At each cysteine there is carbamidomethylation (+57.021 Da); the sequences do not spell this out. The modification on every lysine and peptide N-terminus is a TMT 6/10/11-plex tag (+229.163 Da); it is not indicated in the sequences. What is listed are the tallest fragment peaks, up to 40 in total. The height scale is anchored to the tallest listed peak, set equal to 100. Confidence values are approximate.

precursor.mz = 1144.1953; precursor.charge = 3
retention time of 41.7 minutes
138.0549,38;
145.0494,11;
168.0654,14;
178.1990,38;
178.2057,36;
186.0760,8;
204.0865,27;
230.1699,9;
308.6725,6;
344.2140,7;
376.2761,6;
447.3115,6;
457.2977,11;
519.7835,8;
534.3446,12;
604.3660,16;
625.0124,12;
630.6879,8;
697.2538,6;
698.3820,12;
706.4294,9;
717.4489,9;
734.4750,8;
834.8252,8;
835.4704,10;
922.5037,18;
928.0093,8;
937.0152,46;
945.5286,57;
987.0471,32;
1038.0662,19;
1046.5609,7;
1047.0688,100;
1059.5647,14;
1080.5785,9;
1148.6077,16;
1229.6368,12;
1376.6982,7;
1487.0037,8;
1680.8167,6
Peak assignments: [(376.28, "y1 +K"), (447.31, "y2 +A"), (534.34, "y3 +S"), (706.43, "y5 +TA"), (835.47, "y6 +E"), (922.50, "y7 +S"), (1059.56, "y8 +H"), (344.21, "b1 +N"), (457.30, "b2 +L"), (604.37, "b3 +F"), (717.45, "b4 +L"), (519.78, "b7-NH3^2"), (138.05, "oxonium HexNAc fragment"), (168.07, "oxonium HexNAc-2H2O"), (186.08, "oxonium HexNAc-H2O"), (204.09, "oxonium HexNAc"), (630.69, "Y0^3"), (698.38, "Y1^3"), (945.53, "Y0^2"), (1047.07, "Y1^2"), (1148.61, "Y2^2"), (1229.64, "Y3^2"), (230.17, "cleaved tag")]
Best candidate: NLFLN[+1540.5285]HSETASAK
Certainty: high, 90%
Modifications: an N-glycan of composition HexNAc2Hex7 on N5
Molecular formula: C136[13C]8H234N22[15N]2O70
Share of listed intensity explained: 61%
Bond coverage: 11 of 12
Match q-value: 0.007
Observed mass: 3429.564 Da
Order taken from the database: T9-A10

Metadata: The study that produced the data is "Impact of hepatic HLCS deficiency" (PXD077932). Sampled organism(s): Mus musculus. Sample details: run type: fraction series; material: liver; genotype: Hlcs floxed; time: 24 h fasted; tmt mix: eGFP-injected control and iCre-injected Hlcs liver knockout; fraction: 7. Digestion of the proteins employed trypsin. Spectra from Orbitrap Fusion Lumos, fragmentation method HCD.